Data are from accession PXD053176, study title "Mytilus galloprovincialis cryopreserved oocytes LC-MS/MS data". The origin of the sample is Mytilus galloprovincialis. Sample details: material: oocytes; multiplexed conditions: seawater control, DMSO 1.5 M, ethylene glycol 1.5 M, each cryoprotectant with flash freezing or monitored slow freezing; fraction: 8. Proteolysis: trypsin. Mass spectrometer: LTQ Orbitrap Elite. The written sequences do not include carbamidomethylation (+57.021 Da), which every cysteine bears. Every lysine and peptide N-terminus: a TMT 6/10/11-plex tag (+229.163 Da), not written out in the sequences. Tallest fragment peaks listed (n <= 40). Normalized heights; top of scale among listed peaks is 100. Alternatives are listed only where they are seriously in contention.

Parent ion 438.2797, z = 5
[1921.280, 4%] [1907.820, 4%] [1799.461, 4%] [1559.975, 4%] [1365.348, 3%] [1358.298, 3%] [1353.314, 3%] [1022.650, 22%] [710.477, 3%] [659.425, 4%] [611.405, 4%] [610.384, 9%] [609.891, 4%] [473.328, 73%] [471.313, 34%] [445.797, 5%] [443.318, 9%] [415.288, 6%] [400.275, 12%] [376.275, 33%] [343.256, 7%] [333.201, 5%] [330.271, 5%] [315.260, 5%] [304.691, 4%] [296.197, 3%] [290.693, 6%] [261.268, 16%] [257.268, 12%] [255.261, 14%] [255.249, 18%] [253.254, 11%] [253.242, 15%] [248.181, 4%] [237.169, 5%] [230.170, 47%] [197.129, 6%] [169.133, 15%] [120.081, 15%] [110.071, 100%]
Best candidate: IGAHGKPVVFLHPK
P(correct): 99%
Modifications: only the fixed ones
Formula: C96[13C]12H174N23[15N]3O21
Precursor mass error: -1.8 ppm
Matched intensity: 77%
Cleavages seen: 11 of 13
Organism: Mytilus galloprovincialis
Neutral mass: 2186.362 Da
Fragment assignments:
immonium H: 110.071
immonium F: 120.081
int. PV-CO: 169.133
int. PV: 197.129
whole tag: 230.170
y2++: 237.169
int. PVV: 296.197
b4++: 304.691
a1: 315.260
b5++: 333.201
b1: 343.256
y1: 376.275
b2: 400.275
int. GK: 415.288
a3: 443.318
b3: 471.313
y2: 473.328
b8++: 609.891
y3: 610.384
int. GKPV: 611.405
b9++: 659.425
b6: 1022.650
b11-H2O: 1559.975